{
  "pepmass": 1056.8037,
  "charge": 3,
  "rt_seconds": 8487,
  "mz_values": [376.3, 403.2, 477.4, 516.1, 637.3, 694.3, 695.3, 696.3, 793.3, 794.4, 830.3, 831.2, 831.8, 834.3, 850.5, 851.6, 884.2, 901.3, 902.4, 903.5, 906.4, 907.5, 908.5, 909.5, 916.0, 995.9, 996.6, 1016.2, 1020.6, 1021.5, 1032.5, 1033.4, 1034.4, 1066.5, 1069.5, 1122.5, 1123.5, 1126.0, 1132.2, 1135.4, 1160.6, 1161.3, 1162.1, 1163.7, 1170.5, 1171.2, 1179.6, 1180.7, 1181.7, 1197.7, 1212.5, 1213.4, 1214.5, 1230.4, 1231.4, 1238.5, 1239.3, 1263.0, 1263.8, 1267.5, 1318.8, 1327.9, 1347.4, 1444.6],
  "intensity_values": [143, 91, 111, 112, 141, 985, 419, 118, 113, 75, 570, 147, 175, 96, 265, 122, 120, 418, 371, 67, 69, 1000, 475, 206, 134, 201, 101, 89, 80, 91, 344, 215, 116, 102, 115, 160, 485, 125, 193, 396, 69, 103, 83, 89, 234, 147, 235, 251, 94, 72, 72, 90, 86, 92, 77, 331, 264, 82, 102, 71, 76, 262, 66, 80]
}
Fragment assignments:
376.3: y1+ +K[TMT6plex]
477.4: y2+ +T
637.3: y3+ +C[Carbamidomethyl]
694.3: y4+ +G
793.3: y5+ +V
850.5: y6+ +G
907.5: y7+ +G
1020.6: y8+ +I
834.3: y13++
995.9: y15++ +C[Carbamidomethyl]Y
1263.0: y20++
403.2: b4+
516.1: b5+ +I
830.3: b8+ +ENA
901.3: b9+ +A
1032.5: b10+ +M
1179.6: b11+ +F
1238.5: b22++
906.4: y14-H2O++
1122.5: b19-H2O++
695.3: y4+ iso1
794.4: y5+ iso1
831.2: b8+ iso1
851.6: y6+ iso1
908.5: y7+ iso1
1033.4: b10+ iso1
Proposed peptide: [Acetyl]-SSADIENAAMFC[Carbamidomethyl]YQC[Carbamidomethyl]EQTIGGVGC[Carbamidomethyl]TK[TMT6plex], almost certain
Calculated monoisotopic mass: 3167.3871 Da
Intensity explained: 56%
Bonds covered: 16 of 25
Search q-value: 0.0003
Precursor neutral mass: 3167.389 Da
Order not shown by the fragments: S1-D4, N7-A8, C12-Y13, Q14-T18

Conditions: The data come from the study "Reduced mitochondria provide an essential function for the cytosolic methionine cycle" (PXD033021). The sample was taken from Paratrimastix pyriformis. The sample: material: cells; tmt channels: differential centrifugation subcellular fractions (LOPIT). Cleavage enzyme: trypsin. Spectra were recorded on Orbitrap Fusion using CID fragmentation. The fragment scans are low resolution (about ±0.5 m/z).